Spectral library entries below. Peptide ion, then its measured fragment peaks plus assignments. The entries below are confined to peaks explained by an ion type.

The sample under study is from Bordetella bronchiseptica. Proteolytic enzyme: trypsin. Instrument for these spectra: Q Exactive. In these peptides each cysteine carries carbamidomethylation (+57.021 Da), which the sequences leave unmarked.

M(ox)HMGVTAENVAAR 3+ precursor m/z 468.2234
1) 102.0557:0.532 [immonium E]
2) 104.0533:0.092 [immonium M]
3) 110.0718:0.935 [immonium H]
4) 112.0875:0.172 [immonium R-NH3]
5) 158.0924:0.287 [y1-NH3]
6) 175.1192:1.000 [y1]
7) 221.1031:0.150 [b2-CH4SO]
8) 246.1571:0.187 [y2]
9) 285.1017:0.288 [b2]
10) 317.1931:0.550 [y3]
11) 416.1435:0.110 [b3]
12) 416.2633:0.248 [y4]
13) 473.1642:0.133 [b4]
14) 530.3060:0.548 [y5]
15) 572.2343:0.113 [b5]
16) 642.3224:0.157 [y6-NH3]
17) 655.2636:0.156 [b6-H2O]
18) 659.3482:0.208 [y6]
19) 726.3089:0.096 [b7-H2O]
Est. probability: 98%

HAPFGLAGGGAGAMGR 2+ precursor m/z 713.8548
1) 101.0714:0.076 [int AG-CO]
2) 110.0717:0.609 [immonium H]
3) 112.0872:0.044 [immonium R-NH3]
4) 120.0809:0.133 [immonium F]
5) 129.0660:0.043 [int AG]
6) 141.1019:0.045 [int AP-CO]
7) 158.0928:0.066 [y1-NH3]
8) 169.0972:0.041 [int AP]
9) 175.1192:0.274 [y1]
10) 181.1087:0.659 [a2]
11) 200.1038:0.049 [int AGA]
12) 209.1037:1.000 [b2]
13) 217.1339:0.119 [int PF-CO]
14) 245.1286:0.052 [int PF]
15) 302.1509:0.130 [int PFG]
16) 486.2688:0.042 [int PFGLA]
17) 619.2969:0.028 [y7]
18) 676.3243:0.043 [y8]
19) 733.3367:0.194 [y9]
20) 804.3749:0.237 [y10]
21) 917.4595:0.059 [y11]
22) 974.4818:0.136 [y12]
23) 1121.5482:0.080 [y13]
24) 1218.6063:0.707 [y14]
25) 1289.6406:0.040 [y15]
Est. probability: 99%

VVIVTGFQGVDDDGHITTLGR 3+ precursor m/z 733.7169
1) 101.0713:0.129 [immonium Q]
2) 110.0715:0.101 [immonium H]
3) 120.0809:0.534 [immonium F]
4) 158.0925:0.028 [y1-NH3]
5) 159.0763:0.038 [int TG]
6) 171.1490:0.745 [a2]
7) 173.1282:0.053 [int VT-CO]
8) 175.1188:0.098 [y1]
9) 177.1021:0.099 [int GF-CO]
10) 183.1121:0.026 [int VT-H2O]
11) 185.1646:0.306 [int VI-CO]
12) 186.0875:0.040 [int QG]
13) 195.0876:0.032 [int GH]
14) 199.1439:1.000 [b2]
15) 201.1230:0.101 [int VT]
16) 205.0967:0.058 [int GF]
17) 213.1594:0.214 [int VI]
18) 215.1137:0.026 [y2-NH3]
19) 232.1399:0.188 [y2]
20) 240.1339:0.085 [int VTG-H2O]
21) 258.1445:0.043 [int VTG]
22) 276.1342:0.096 [int FQ]
23) 285.1559:0.029 [int QGV]
24) 296.1967:0.035 [int IVT-H2O]
25) 306.1444:0.098 [int TGF]
26) 312.2277:0.366 [b3]
27) 314.2057:0.053 [int IVT]
28) 333.1549:0.080 [int GFQ]
29) 345.2238:0.098 [y3]
30) 390.1767:0.048 [int GFQG]
31) 405.2131:0.029 [int VTGF]
32) 411.2975:0.040 [b4]
33) 434.2019:0.048 [int TGFQ]
34) 446.2711:0.146 [y4]
35) 547.3197:0.358 [y5]
36) 600.2865:0.037 [y11++]
37) 660.4033:0.191 [y6]
38) 678.3301:0.068 [y13++]
39) 797.4611:0.064 [y7]
40) 844.4036:0.036 [y16++]
41) 854.4824:0.224 [y8]
42) 886.4193:0.029 [y17-NH3++]
43) 894.9261:0.039 [y17++]
44) 969.5101:0.123 [y9]
45) 1084.5376:0.109 [y10]
46) 1199.5654:0.272 [y11]
47) 1298.6328:0.063 [y12]
48) 1355.6553:0.268 [y13]
49) 1466.6864:0.054 [y14-NH3]
50) 1483.7150:0.032 [y14]
Est. probability: 99%

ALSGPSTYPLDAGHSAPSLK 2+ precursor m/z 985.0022
1) 110.0711:0.164 [immonium H]
2) 129.1018:0.269 [y1-H2O]
3) 130.0866:0.310 [y1-NH3]
4) 136.0755:0.819 [immonium Y]
5) 147.1124:0.366 [y1]
6) 157.1331:0.117 [a2]
7) 185.1280:0.097 [b2]
8) 242.1129:0.163 [int SGP]
9) 260.1962:0.236 [y2]
10) 369.2112:0.128 [int APSL]
11) 444.2818:0.344 [y4]
12) 515.3207:0.116 [y5]
13) 596.2990:0.082 [b7-H2O]
14) 602.3489:0.149 [y6]
15) 739.4134:0.082 [y7]
16) 867.4648:0.108 [y9]
17) 982.4867:0.108 [y10]
18) 1192.6299:1.000 [y12]
19) 1355.6873:0.212 [y13]
Est. probability: 99%